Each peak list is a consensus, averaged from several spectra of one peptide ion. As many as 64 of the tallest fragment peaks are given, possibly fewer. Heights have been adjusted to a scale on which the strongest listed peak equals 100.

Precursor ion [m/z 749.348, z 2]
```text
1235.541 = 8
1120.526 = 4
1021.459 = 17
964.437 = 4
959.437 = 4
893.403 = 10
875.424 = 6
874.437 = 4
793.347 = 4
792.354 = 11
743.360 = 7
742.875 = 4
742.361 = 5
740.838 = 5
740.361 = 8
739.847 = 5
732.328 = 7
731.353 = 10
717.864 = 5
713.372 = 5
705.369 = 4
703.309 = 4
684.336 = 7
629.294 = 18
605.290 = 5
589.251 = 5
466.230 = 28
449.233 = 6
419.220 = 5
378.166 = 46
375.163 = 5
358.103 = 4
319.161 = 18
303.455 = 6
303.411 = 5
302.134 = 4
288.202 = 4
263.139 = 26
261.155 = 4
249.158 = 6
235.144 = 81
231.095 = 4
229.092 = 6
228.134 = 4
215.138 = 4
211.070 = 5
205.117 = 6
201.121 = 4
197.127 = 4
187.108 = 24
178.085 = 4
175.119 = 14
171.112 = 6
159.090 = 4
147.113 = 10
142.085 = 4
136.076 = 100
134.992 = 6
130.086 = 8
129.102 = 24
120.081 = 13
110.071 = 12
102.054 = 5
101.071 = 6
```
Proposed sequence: YVDVGATYYFNK[Carboxymethyl] (confidence 99%)
Modifications: carboxymethylation on K12
Bonds covered: 10 of 11
Residues whose order the peaks leave open: Y1-V2
What each peak is:
m/z 205.12: y(1)
m/z 319.16: y(2)
m/z 466.23: y(3)
m/z 629.29: y(4)
m/z 792.35: y(5)
m/z 893.40: y(6)
m/z 964.44: y(7)
m/z 1021.46: y(8)
m/z 1120.53: y(9)
m/z 1235.54: y(10)
m/z 263.14: b(2)
m/z 378.17: b(3)
m/z 605.29: b(6)
m/z 187.11: y(1)-18
m/z 302.13: y(2)-17
m/z 235.14: a(2)
m/z 740.84: p-17(2+)
m/z 228.13: VGA internal
m/z 120.08: immonium F
m/z 136.08: immonium Y
m/z 793.35: y(5) M+1

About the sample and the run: The sample comes from Escherichia coli. The peptide ions were fragmented by HCD.